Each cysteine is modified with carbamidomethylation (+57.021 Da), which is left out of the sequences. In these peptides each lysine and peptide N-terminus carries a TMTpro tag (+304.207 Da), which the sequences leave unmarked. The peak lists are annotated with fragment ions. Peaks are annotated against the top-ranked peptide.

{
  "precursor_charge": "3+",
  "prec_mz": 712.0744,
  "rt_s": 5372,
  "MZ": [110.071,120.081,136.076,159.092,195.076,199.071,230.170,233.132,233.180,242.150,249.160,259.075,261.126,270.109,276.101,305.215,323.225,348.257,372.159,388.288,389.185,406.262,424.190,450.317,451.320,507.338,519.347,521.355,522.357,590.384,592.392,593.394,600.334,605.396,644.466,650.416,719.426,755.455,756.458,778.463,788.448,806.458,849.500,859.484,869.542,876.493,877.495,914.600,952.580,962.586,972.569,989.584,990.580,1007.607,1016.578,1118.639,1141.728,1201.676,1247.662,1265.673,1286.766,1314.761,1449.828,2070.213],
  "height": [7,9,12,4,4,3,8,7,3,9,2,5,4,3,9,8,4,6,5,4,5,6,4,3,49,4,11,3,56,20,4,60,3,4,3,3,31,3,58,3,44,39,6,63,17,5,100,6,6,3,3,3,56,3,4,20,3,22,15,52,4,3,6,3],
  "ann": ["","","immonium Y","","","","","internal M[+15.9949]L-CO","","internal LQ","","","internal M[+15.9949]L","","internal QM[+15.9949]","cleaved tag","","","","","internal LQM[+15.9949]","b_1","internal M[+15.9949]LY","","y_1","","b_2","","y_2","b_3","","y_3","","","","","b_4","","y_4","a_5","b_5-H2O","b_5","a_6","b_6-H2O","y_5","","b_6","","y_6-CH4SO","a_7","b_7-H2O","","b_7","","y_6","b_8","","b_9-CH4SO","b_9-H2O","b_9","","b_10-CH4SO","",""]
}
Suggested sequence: TLAESALQM[+15.9949]LYAAK [0.99]
Elemental formula: C83[13C]14H162N18[15N]4O28S | Mass error: +0.6 ppm | Explained intensity: 86% | Bond coverage: 13 of 13 | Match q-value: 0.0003 | Neutral mass: 2133.201 Da | Stretches of unproven order: none

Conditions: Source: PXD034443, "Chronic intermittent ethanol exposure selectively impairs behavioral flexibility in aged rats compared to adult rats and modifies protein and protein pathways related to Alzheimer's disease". Species sampled: Rattus norvegicus. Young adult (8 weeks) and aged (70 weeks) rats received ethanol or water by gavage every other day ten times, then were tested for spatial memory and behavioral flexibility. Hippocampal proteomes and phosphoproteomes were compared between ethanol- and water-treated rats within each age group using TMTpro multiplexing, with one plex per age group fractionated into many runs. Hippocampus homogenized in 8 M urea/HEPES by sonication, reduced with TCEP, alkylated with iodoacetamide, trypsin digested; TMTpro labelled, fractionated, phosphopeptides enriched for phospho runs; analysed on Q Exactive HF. Conditions of this sample: material: hippocampus; time: young adult (8 weeks old at start); tmt mix: ethanol gavage and water gavage rats; fraction: 15. Protease: trypsin. Acquired on Q Exactive HF.